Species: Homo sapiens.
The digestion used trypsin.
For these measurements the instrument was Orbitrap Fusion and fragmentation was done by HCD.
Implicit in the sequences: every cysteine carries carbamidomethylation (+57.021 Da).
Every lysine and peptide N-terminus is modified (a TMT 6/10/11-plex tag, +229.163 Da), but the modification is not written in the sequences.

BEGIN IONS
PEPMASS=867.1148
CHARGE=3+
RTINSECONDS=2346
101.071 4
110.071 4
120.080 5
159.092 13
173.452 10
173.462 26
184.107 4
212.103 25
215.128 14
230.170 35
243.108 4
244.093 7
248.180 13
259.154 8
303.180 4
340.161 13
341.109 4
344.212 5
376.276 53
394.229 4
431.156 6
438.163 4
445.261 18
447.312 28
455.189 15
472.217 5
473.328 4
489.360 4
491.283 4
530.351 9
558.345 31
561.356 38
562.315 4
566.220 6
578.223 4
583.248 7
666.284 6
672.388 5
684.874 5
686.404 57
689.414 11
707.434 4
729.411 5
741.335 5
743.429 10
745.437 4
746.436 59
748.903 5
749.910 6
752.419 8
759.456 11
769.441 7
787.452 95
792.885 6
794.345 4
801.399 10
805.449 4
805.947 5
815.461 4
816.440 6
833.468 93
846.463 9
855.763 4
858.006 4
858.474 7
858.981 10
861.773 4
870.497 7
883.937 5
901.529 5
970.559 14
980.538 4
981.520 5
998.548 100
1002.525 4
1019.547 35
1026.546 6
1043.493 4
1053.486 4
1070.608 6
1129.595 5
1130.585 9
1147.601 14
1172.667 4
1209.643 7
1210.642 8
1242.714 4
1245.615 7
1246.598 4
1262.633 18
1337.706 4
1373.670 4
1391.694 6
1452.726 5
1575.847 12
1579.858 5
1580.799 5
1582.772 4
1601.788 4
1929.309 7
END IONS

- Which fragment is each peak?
  101.071 imm(Q), 159.092 imm(W), 184.107 internal-PN-CO, 212.103 internal-PN, 230.170 whole tag, 243.108 internal-NQ, 244.093 internal-QD, 340.161 internal-PNQ, 376.276 y1, 445.261 b2, 447.312 y2, 455.189 internal-PNQD, 530.351 a3, 558.345 b3, 561.356 y3, 583.248 internal-PNQDQ, 666.284 internal-PNPNQD, 672.388 y4-NH3, 686.404 b4, 689.414 y4, 729.411 y5-NH3, 746.436 y5, 759.456 a5, 769.441 b5-H2O, 787.452 b5, 792.885 y12-NH3++, 801.399 y12++, 815.461 y6-H2O, 816.440 y6-NH3, 833.468 y6, 970.559 a7, 980.538 b7-H2O, 981.520 b7-NH3, 998.548 b7, 1002.525 y7-NH3, 1019.547 y7, 1129.595 y8-H2O, 1130.585 y8-NH3, 1147.601 y8, 1209.643 b9, 1210.642 b9 M+1, 1245.615 y9-NH3, 1262.633 y9, 1337.706 b10, 1373.670 y10-NH3, 1452.726 b11, 1580.799 b12, 1601.788 y12

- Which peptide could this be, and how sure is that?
  - SQIQTPNPNQDQWSGQNAK | 0.99

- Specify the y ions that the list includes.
  y1, y2, y3, y4, y5, y6, y7, y8, y9 and y12.

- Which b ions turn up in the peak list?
  b2, b3, b4, b5, b7, b9, b10, b11 and b12.